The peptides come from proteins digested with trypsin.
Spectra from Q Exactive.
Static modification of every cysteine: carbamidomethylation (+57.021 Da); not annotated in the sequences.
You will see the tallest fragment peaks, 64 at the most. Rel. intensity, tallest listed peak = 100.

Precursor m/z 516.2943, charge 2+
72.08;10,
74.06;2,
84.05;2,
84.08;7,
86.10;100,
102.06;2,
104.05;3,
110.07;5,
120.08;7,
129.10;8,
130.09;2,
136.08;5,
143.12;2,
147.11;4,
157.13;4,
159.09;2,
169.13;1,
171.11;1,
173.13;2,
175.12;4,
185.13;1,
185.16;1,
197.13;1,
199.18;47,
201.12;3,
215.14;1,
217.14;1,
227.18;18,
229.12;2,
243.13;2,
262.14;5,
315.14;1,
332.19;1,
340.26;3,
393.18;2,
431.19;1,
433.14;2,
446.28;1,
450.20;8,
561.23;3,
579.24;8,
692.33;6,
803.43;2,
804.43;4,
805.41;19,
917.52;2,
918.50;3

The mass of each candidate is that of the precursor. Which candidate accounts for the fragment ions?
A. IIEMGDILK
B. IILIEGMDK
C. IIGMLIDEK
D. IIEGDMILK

B fits best.

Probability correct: 99%
Fragment matches:
y(1): 147.11
y(2): 262.14
y(3): 393.18
y(4): 450.20
y(5): 579.24
y(6): 692.33
y(7): 805.41
y(8): 918.50
b(2): 227.18
b(3): 340.26
y(1)-H2O: 129.10
y(1)-NH3: 130.09
y(5)-H2O: 561.23
a(2): 199.18
internal IE-CO: 215.14
internal IE: 243.13
internal IEGM: 431.19
internal EGMD: 433.14
E-H2O immonium: 84.05
K-NH3 immonium: 84.08
L/I immonium: 86.10
E immonium: 102.06
M immonium: 104.05